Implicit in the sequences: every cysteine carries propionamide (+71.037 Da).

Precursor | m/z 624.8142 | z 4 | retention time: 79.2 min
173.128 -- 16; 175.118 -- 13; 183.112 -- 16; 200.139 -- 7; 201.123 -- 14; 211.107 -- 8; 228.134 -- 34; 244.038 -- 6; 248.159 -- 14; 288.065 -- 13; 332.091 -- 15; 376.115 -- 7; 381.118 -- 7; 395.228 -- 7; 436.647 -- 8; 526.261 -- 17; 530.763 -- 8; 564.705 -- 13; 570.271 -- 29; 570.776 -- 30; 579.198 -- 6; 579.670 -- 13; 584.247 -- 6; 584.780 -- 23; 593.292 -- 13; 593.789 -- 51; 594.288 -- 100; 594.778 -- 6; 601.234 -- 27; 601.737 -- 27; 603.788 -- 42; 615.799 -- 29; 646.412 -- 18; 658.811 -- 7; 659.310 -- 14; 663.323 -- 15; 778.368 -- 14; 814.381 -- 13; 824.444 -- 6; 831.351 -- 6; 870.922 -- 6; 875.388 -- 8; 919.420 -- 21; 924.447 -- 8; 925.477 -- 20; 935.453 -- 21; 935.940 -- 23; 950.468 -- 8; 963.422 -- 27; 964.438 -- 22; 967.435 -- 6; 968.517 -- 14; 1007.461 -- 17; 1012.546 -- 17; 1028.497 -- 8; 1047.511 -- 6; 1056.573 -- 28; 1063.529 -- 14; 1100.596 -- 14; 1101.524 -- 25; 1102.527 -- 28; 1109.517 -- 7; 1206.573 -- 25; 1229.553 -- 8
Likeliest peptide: LNATNIELATVQPGQNFHMFTK with a sodium ion in place of a proton (+21.982 Da) (unlocalised) [fairly high]
Protein: Proteasome subunit alpha type-5 (PSMA5, P28066)
Protein positions: 210-231
Taxon: Homo sapiens
Identified fragments:
200.139,a2
211.107,b2-NH3
228.134,b2
248.159,y2
395.228,y3
526.261,y4
594.778,y10-H2O++
603.788,y10++
658.811,y11-H2O++
659.310,y11-NH3++
663.323,y5
778.368,b7
924.447,y7
935.453,y16++
1063.529,b10
1109.517,y9
1206.573,y10

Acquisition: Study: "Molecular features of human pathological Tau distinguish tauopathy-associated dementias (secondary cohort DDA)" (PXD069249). This sample is of Homo sapiens origin. Pathological Tau was isolated from post-mortem brain tissue of people with different tauopathies to find disease-specific molecular features. This subset compares progressive supranuclear palsy, corticobasal degeneration and Pick's disease in one brain region (Brodmann area 39). Sample conditions: material: brain tissue, Brodmann area 39; extract: sarkosyl-insoluble fraction; clinical group: Pick's disease. Cleaved with trypsin. The measurements used Q Exactive HF as the mass spectrometer and HCD for fragmentation.